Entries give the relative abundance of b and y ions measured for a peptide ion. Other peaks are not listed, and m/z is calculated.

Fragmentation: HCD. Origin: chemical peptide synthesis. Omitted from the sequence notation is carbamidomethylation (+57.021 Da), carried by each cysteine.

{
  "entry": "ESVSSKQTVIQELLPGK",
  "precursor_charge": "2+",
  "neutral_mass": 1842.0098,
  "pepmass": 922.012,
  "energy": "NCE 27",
  "mzs": [147.11, 204.13, 217.08, 301.19, 403.18, 414.27, 490.21, 527.36, 594.32, 656.40, 658.84, 677.41, 715.38, 720.92, 746.37, 764.44, 771.92, 784.46, 813.97, 857.49, 897.54, 946.48, 996.61, 1059.57, 1097.66, 1187.63, 1225.72, 1316.67, 1353.81, 1429.75, 1440.84, 1527.87, 1542.84],
  "intensities": [7, 4, 2, 100, 2, 14, 2, 4, 2, 3, 17, 3, 4, 3, 6, 6, 2, 5, 3, 3, 10, 7, 3, 6, 9, 3, 9, 5, 4, 12, 3, 5, 32],
  "ann": ["y1+", "y2+", "b2+", "y3+", "b4+", "y4+", "b5+", "y5+", "b11++", "y6+", "b12++", "y12++", "b13++", "y13++", "b7+", "y14++", "b14++", "y7+", "y15++", "y16++", "y8+", "b9+", "y9+", "b10+", "y10+", "b11+", "y11+", "b12+", "y12+", "b13+", "y13+", "y14+", "b14+"]
}

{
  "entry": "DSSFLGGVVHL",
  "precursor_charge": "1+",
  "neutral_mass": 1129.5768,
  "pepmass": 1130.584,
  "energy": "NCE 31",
  "mzs": [269.16, 368.23, 437.17, 467.30, 524.32, 550.25, 581.34, 607.27, 664.29, 694.42, 763.36, 841.49, 862.43, 999.49, 1015.56],
  "intensities": [100, 31, 10, 4, 11, 11, 22, 5, 18, 10, 21, 5, 9, 24, 8],
  "ann": ["y2+", "y3+", "b4+", "y4+", "y5+", "b5+", "y6+", "b6+", "b7+", "y7+", "b8+", "y8+", "b9+", "b10+", "y10+"]
}

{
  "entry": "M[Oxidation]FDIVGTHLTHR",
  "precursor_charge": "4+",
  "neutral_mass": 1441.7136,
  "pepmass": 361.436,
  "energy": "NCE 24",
  "mzs": [175.12, 274.48, 295.11, 307.51, 312.18, 332.19, 382.71, 410.14, 411.22, 413.23, 460.76, 517.30, 523.22, 526.31, 663.37],
  "intensities": [7, 2, 14, 3, 3, 26, 6, 31, 100, 14, 17, 1, 17, 16, 3],
  "ann": ["y1+", "y7+++", "b2+", "y8+++", "y2+", "y5++", "y6++", "b3+", "y7++", "y3+", "y8++", "y9++", "b4+", "y4+", "y5+"]
}

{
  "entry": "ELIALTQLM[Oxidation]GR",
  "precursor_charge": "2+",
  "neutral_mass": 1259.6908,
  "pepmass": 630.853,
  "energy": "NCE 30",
  "mzs": [232.14, 243.13, 356.22, 361.19, 379.18, 417.73, 427.26, 492.26, 509.79, 540.34, 620.32, 641.39, 721.37, 769.45, 834.45, 905.49, 1018.57],
  "intensities": [11, 84, 29, 5, 10, 6, 30, 20, 7, 4, 26, 3, 100, 3, 54, 88, 26],
  "ann": ["y2+", "b2+", "b3+", "y6++", "y3+", "y7++", "b4+", "y4+", "y9++", "b5+", "y5+", "b6+", "y6+", "b7+", "y7+", "y8+", "y9+"]
}

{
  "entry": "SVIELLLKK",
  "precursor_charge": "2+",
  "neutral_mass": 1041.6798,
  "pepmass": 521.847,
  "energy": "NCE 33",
  "mzs": [147.11, 187.11, 275.21, 300.19, 388.29, 428.80, 429.23, 478.33, 501.38, 542.32, 614.46, 655.40, 743.50, 856.59],
  "intensities": [12, 47, 17, 7, 15, 32, 7, 5, 14, 5, 36, 2, 60, 100],
  "ann": ["y1+", "b2+", "y2+", "b3+", "y3+", "y7++", "b4+", "y8++", "y4+", "b5+", "y5+", "b6+", "y6+", "y7+"]
}

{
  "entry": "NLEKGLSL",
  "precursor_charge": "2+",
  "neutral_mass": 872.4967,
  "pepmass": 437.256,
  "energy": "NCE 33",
  "mzs": [132.10, 219.13, 228.13, 357.18, 485.27, 517.33, 542.29, 646.38, 655.38, 742.41, 759.46],
  "intensities": [100, 81, 33, 14, 3, 41, 14, 66, 8, 6, 8],
  "ann": ["y1+", "y2+", "b2+", "b3+", "b4+", "y5+", "b5+", "y6+", "b6+", "b7+", "y7+"]
}

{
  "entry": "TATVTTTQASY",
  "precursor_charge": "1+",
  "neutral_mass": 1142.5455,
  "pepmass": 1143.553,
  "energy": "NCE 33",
  "mzs": [173.09, 182.08, 269.11, 274.14, 340.15, 373.21, 468.21, 474.26, 569.26, 575.30, 670.30, 676.35, 804.41, 875.45],
  "intensities": [29, 15, 25, 100, 19, 65, 37, 90, 27, 19, 13, 13, 25, 37],
  "ann": ["b2+", "y1+", "y2+", "b3+", "y3+", "b4+", "y4+", "b5+", "y5+", "b6+", "y6+", "b7+", "b8+", "b9+"]
}

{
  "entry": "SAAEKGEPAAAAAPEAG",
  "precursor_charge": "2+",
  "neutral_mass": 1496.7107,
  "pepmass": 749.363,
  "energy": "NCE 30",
  "mzs": [147.08, 159.08, 230.11, 276.12, 359.16, 373.17, 421.21, 444.21, 456.72, 487.25, 492.24, 515.25, 527.76, 544.27, 563.28, 586.28, 673.32, 770.37, 825.41, 841.41, 912.44, 983.48, 1054.52, 1125.55],
  "intensities": [1, 2, 2, 3, 4, 100, 2, 14, 19, 2, 33, 2, 15, 2, 5, 2, 17, 1, 5, 6, 10, 9, 15, 53],
  "ann": ["y2+", "b2+", "b3+", "y3+", "b4+", "y4+", "b9++", "y5+", "b10++", "b5+", "b11++", "y6+", "b12++", "b6+", "b13++", "y7+", "b7+", "b8+", "y10+", "b9+", "b10+", "b11+", "b12+", "b13+"]
}

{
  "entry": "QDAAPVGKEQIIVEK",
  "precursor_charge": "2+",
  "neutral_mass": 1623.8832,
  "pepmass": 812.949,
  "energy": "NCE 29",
  "mzs": [147.11, 244.09, 276.16, 315.13, 375.22, 386.17, 488.31, 620.37, 691.41, 729.45, 858.49, 1043.61, 1137.59, 1142.68, 1239.73],
  "intensities": [61, 27, 63, 86, 35, 47, 26, 64, 23, 9, 10, 41, 15, 11, 100],
  "ann": ["y1+", "b2+", "y2+", "b3+", "y3+", "b4+", "y4+", "y11++", "y13++", "y6+", "y7+", "y9+", "b11+", "y10+", "y11+"]
}

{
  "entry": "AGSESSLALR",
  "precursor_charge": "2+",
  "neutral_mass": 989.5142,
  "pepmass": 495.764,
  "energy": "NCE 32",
  "mzs": [129.07, 175.12, 216.10, 288.20, 345.14, 359.24, 472.32, 559.36, 646.39, 775.43, 862.46, 919.48],
  "intensities": [11, 16, 11, 8, 3, 24, 21, 42, 100, 28, 20, 16],
  "ann": ["b2+", "y1+", "b3+", "y2+", "b4+", "y3+", "y4+", "y5+", "y6+", "y7+", "y8+", "y9+"]
}

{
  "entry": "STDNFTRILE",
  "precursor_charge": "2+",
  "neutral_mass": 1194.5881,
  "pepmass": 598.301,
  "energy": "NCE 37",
  "mzs": [148.06, 189.09, 261.14, 304.11, 374.23, 411.69, 418.16, 530.33, 565.23, 631.38, 666.27, 778.45, 822.37, 892.49, 935.46, 1007.52, 1048.54, 1108.56],
  "intensities": [39, 49, 27, 10, 1, 7, 7, 26, 6, 100, 1, 58, 52, 65, 16, 80, 3, 2],
  "ann": ["y1+", "b2+", "y2+", "b3+", "y3+", "b7++", "b4+", "y4+", "b5+", "y5+", "b6+", "y6+", "b7+", "y7+", "b8+", "y8+", "b9+", "y9+"]
}

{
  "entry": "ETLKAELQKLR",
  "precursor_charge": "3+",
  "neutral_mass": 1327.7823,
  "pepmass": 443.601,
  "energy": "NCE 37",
  "mzs": [175.12, 208.65, 231.10, 272.68, 288.20, 329.22, 344.18, 393.75, 416.30, 429.26, 472.28, 493.31, 543.31, 544.36, 549.85, 600.38, 657.44, 672.36, 786.48, 857.52, 985.62],
  "intensities": [66, 2, 8, 1, 63, 9, 1, 5, 100, 16, 1, 39, 5, 74, 6, 1, 36, 6, 27, 62, 8],
  "ann": ["y1+", "y3++", "b2+", "y4++", "y2+", "y5++", "b3+", "y6++", "y3+", "y7++", "b4+", "y8++", "b5+", "y4+", "y9++", "y10++", "y5+", "b6+", "y6+", "y7+", "y8+"]
}

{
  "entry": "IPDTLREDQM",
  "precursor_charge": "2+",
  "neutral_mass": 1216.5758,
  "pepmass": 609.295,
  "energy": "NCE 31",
  "mzs": [150.06, 211.14, 278.12, 326.17, 427.22, 470.74, 534.77, 552.75, 678.29, 791.37, 892.42, 940.47, 1007.45, 1068.53, 1104.50],
  "intensities": [6, 5, 3, 2, 2, 3, 5, 100, 3, 3, 9, 2, 17, 1, 21],
  "ann": ["y1+", "b2+", "y2+", "b3+", "b4+", "b8++", "b9++", "y9++", "y5+", "y6+", "y7+", "b8+", "y8+", "b9+", "y9+"]
}

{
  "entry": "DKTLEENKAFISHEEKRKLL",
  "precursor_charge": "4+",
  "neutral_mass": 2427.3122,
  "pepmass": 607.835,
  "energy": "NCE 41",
  "mzs": [132.10, 187.14, 244.13, 245.19, 345.18, 373.28, 458.26, 526.81, 529.38, 570.33, 587.30, 626.87, 657.48, 700.41, 735.92, 786.52, 799.97, 856.99, 915.56, 921.52, 986.04, 1052.62, 1139.65, 1252.74, 1399.81],
  "intensities": [10, 100, 29, 3, 15, 8, 5, 30, 10, 35, 5, 15, 26, 21, 24, 29, 5, 5, 40, 6, 5, 14, 33, 7, 6],
  "ann": ["y1+", "y3++", "b2+", "y2+", "b3+", "y3+", "b4+", "y8++", "y4+", "y9++", "b5+", "y10++", "y5+", "y11++", "y12++", "y6+", "y13++", "y14++", "y7+", "y15++", "y16++", "y8+", "y9+", "y10+", "y11+"]
}